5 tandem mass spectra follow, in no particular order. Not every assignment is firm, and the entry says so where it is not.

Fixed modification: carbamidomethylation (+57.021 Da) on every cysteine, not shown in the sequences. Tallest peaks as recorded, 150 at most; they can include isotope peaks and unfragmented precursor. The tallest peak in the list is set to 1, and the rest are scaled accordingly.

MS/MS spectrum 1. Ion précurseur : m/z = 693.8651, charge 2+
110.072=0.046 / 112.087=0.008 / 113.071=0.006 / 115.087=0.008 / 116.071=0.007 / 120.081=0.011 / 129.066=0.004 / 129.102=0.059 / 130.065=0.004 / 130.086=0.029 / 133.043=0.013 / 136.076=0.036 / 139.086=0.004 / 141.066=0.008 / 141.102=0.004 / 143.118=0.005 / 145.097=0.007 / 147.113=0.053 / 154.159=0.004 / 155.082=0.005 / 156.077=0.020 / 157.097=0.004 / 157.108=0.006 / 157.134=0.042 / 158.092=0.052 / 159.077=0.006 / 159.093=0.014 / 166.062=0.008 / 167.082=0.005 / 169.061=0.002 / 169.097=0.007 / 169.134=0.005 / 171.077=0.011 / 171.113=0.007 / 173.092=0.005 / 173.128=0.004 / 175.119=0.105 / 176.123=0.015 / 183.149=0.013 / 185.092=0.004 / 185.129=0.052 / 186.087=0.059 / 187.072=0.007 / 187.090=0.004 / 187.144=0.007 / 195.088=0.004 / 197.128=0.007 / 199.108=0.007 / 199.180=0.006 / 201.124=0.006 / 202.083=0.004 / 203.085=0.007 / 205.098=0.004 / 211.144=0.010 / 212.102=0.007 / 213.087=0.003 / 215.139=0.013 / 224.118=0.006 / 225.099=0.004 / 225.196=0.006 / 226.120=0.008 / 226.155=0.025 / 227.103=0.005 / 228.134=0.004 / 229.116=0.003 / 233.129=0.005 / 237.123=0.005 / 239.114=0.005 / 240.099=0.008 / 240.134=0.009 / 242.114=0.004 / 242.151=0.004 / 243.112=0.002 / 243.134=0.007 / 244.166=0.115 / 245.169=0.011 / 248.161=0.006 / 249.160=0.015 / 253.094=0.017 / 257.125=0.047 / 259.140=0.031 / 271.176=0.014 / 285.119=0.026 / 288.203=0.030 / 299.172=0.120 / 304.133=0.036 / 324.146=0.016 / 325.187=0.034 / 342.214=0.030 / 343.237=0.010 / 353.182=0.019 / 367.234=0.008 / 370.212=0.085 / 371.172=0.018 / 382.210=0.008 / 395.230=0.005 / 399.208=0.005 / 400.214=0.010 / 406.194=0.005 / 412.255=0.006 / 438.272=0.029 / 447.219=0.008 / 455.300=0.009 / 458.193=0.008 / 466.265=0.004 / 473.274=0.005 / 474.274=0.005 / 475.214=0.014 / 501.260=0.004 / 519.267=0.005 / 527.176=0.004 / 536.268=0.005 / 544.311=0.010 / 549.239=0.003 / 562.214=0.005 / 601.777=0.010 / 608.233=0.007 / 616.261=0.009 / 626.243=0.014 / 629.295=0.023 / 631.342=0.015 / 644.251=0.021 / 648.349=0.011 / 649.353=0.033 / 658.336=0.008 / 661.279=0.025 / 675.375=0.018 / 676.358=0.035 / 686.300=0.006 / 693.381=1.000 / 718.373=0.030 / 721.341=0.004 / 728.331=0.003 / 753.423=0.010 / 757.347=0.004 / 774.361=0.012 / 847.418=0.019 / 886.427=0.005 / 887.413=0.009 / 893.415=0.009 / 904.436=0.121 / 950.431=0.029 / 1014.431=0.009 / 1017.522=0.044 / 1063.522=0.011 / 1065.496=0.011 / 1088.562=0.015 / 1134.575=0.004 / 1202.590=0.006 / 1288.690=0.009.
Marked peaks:
ion	m/z
y1-H2O	129.102
y1-NH3	130.086
y1	147.113
a2	157.134
b2	185.129
y2-H2O	226.155
int(ALG)	242.151
y2	244.166
y2 13C	245.169
int(ANA)	257.125
a3	271.176
b3	299.172
a4	342.214
y3	343.237
b4-NH3	353.182
b4	370.212
b5-NH3	466.265
y11-NH3++	536.268
y5	544.311
y6	631.342
y7	718.373
y8	847.418
y9-H2O	886.427
y9-NH3	887.413
y9	904.436
y10	1017.522
y11	1088.562
Best hit: LANALGESSSNVPK
Match probability: 99%
Theoretical neutral mass: 1385.7151 Da; Precursor mass error: +0.4 ppm; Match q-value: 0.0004

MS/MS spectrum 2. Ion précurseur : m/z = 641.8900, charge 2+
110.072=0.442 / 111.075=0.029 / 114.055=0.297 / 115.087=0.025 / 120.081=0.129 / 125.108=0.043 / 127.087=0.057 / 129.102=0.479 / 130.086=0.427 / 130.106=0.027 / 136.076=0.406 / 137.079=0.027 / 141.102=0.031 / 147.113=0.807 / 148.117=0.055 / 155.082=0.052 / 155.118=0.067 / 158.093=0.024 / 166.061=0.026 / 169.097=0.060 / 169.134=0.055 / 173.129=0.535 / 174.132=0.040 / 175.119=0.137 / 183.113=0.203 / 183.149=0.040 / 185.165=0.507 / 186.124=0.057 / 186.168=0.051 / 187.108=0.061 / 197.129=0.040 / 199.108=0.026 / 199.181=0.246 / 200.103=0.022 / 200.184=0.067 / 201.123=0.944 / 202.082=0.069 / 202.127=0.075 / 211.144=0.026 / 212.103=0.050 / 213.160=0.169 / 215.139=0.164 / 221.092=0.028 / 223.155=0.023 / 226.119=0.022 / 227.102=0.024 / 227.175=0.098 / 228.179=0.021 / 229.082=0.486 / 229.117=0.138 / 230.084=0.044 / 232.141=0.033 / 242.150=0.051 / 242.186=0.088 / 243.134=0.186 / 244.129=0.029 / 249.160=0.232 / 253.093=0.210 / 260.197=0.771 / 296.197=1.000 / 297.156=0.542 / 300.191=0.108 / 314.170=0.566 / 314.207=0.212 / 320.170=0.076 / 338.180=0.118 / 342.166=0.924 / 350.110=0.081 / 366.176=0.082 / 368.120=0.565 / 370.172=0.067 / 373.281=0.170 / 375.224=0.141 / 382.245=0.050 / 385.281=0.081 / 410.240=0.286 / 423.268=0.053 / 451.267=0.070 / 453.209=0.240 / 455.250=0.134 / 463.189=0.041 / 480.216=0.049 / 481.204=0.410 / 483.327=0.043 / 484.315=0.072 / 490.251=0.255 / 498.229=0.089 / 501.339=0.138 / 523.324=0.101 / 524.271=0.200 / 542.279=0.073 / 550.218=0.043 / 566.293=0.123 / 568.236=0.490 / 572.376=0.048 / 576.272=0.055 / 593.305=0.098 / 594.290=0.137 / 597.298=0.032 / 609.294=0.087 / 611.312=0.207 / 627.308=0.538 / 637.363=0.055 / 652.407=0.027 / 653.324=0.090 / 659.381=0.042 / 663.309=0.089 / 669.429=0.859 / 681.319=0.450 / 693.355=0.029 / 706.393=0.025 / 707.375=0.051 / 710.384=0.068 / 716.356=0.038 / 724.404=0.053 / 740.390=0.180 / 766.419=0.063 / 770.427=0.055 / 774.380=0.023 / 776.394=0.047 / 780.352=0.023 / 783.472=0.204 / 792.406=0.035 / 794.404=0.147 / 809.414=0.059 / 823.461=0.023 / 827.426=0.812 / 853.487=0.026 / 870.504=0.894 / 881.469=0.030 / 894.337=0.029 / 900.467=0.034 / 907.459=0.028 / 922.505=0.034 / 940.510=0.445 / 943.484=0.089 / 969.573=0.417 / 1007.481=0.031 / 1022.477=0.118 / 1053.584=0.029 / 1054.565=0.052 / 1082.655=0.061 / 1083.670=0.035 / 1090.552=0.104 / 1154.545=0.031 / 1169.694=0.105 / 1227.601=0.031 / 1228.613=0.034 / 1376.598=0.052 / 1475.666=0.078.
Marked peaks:
ion	m/z
y1-H2O	129.102
y1-NH3	130.086
y1-H2O 13C	130.106
y1	147.113
y1 13C	148.117
a2	173.129
a2 13C	174.132
b2-H2O	183.113
b2	201.123
b2 13C	202.127
y2-H2O	242.186
y2	260.197
b3-H2O	296.197
int(PAQ)	297.156
int(SLV)	300.191
b3	314.207
int(SNPA)	370.172
y3	373.281
int(PAQL)	410.240
y4-H2O	483.327
y4-NH3	484.315
y4	501.339
int(PAQLL)	523.324
y5	572.376
y6-NH3	652.407
y6	669.429
y7	783.472
y8	870.504
y9	969.573
y10	1082.655
y11	1169.694
Best hit: LSLVSNPAQLLK
Match probability: 90%
Theoretical neutral mass: 1281.7656 Da; Precursor mass error: -0.1 ppm

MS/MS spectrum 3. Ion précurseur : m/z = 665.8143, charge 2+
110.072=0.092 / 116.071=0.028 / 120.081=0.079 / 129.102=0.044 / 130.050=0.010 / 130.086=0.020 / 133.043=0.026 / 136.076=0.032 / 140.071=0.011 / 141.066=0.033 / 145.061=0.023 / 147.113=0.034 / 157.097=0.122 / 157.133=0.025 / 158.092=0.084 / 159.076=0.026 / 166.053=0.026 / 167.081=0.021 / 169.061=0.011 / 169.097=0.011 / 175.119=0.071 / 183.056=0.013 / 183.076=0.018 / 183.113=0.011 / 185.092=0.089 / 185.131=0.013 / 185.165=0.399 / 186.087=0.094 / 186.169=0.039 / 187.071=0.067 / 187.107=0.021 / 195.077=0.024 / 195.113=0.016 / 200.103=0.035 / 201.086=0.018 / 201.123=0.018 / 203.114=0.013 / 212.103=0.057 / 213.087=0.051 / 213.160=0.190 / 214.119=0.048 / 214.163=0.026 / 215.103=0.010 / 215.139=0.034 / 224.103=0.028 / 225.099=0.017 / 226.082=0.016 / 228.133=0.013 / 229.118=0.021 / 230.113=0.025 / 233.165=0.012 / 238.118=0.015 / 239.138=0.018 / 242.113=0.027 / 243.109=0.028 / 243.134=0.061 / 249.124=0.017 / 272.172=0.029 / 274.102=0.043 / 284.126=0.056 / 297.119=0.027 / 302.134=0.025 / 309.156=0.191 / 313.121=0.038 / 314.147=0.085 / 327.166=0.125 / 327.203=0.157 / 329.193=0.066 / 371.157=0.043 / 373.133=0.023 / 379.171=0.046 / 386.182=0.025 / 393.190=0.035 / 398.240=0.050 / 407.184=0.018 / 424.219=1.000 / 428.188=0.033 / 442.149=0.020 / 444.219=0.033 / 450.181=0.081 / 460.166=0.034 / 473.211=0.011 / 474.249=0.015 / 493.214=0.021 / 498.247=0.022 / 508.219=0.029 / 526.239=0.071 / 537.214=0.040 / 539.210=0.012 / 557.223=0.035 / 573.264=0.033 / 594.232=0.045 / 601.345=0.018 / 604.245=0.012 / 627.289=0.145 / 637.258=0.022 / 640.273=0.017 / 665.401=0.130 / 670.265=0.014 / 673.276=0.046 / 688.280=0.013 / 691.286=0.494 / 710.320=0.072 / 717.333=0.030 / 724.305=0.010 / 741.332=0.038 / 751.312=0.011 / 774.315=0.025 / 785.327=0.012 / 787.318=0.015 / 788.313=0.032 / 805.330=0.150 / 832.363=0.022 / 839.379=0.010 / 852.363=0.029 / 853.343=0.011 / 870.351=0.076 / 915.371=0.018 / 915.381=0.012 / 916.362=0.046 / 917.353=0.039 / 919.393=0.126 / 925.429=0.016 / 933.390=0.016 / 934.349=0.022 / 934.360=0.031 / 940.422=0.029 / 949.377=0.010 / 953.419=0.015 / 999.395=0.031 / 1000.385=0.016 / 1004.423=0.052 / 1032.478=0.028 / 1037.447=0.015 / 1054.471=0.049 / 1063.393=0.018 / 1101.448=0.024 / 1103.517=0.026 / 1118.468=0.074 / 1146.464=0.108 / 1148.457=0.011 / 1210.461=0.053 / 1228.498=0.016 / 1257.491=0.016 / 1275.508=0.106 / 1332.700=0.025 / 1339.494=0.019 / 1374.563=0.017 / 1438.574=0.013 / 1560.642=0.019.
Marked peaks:
ion	m/z
y1-H2O	129.102
y1-NH3	130.086
immonium Y	136.076
y1	147.113
a2	185.165
a2 13C	186.169
b2	213.160
b2 13C	214.163
b3	327.203
b4	398.240
y7-H2O	915.371
y7-NH3	916.362
y7	933.390
y8	1004.423
y9-NH3	1101.448
y9	1118.468
Best hit: VINADSYEEYK
Match probability: 35%

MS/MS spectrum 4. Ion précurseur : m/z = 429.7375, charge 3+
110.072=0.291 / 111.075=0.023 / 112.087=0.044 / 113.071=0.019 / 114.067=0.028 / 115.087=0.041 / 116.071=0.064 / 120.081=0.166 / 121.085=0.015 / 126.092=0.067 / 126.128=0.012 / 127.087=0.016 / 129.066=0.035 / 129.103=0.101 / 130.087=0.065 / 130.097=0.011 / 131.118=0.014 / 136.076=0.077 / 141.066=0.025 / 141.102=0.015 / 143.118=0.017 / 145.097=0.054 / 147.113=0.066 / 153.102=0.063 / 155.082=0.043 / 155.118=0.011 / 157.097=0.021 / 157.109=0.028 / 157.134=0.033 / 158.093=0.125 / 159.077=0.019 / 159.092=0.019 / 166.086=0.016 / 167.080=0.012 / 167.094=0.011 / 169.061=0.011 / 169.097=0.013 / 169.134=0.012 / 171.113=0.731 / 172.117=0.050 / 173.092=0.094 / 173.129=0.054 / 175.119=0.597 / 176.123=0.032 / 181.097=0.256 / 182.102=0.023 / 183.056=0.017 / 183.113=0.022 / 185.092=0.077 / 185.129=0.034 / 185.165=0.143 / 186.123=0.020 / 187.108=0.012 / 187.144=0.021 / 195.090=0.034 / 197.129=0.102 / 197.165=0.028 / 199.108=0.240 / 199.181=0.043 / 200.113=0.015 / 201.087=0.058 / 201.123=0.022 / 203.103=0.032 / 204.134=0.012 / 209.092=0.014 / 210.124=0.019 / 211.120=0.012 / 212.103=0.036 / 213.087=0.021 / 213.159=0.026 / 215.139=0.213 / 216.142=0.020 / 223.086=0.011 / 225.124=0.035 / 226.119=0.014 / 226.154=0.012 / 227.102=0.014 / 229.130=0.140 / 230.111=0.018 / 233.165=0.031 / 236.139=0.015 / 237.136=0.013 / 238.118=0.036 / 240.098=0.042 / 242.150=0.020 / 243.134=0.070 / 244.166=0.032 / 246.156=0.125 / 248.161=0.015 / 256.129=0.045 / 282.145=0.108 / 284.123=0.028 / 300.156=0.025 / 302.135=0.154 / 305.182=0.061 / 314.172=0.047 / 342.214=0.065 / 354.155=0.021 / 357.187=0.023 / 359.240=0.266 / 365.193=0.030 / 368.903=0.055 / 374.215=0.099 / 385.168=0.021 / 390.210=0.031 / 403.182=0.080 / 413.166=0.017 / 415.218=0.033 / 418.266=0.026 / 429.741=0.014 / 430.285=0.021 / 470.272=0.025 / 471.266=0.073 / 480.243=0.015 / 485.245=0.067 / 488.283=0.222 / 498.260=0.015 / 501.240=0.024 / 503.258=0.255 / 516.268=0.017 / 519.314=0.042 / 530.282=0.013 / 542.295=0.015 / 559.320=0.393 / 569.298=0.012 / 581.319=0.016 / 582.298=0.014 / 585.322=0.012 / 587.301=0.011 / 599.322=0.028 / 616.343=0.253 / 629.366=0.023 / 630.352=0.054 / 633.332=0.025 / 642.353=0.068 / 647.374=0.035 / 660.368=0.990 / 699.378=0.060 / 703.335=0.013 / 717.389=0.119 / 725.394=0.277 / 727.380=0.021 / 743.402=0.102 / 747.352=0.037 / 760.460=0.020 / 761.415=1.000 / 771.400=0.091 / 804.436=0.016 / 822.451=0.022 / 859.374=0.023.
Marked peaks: no assignments
Best hit: unknown

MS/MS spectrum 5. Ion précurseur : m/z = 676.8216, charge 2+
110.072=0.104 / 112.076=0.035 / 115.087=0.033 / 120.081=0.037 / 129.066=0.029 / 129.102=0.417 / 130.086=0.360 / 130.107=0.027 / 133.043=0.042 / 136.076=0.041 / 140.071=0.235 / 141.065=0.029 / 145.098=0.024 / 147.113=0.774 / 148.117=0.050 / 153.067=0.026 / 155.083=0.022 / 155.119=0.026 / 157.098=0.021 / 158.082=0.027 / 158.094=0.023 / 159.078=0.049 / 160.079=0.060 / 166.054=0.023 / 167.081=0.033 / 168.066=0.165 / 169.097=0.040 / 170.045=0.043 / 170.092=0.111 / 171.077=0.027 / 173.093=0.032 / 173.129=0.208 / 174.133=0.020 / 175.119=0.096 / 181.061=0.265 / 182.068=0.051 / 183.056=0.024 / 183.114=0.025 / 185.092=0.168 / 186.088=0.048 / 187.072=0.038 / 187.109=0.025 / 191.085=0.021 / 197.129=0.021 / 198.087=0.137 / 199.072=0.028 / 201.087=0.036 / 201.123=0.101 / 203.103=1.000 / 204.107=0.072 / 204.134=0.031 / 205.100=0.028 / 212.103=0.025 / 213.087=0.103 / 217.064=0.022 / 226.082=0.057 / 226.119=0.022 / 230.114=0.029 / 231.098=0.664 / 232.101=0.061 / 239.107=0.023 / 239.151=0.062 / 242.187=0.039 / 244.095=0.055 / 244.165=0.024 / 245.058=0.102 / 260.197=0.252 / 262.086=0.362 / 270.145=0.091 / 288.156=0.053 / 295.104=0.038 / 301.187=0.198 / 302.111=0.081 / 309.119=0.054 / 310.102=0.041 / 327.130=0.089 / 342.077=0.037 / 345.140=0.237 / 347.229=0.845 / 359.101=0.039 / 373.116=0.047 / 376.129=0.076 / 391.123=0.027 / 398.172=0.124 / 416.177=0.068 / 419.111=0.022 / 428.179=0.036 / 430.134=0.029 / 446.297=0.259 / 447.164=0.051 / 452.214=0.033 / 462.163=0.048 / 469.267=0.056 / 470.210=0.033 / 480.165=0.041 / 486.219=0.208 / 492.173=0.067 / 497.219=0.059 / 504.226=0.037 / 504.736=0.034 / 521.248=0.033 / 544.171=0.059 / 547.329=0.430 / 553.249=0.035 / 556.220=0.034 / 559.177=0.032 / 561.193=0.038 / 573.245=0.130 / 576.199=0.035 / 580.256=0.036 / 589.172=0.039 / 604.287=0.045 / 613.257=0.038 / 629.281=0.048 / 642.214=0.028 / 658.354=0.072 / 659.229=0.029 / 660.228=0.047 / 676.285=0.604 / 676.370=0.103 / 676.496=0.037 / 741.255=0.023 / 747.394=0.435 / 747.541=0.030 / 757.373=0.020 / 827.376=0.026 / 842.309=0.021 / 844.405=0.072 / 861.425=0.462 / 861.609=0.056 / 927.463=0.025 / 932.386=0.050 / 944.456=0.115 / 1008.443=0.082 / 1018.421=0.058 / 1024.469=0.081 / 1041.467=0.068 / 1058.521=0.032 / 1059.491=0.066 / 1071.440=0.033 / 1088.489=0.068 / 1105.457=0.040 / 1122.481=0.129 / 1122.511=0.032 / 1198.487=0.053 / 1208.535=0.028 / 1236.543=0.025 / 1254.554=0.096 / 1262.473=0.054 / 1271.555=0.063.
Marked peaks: no assignments
Best hit: no peptide assigned

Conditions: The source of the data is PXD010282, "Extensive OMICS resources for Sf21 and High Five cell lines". The study's record names Spodoptera frugiperda and Trichoplusia ni. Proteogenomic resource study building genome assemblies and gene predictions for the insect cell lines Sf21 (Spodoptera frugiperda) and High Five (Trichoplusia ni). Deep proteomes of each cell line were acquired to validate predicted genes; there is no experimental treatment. The protease used was trypsin. Processing: isotope clusters collapsed and converted to charge 1; other peaks left as measured.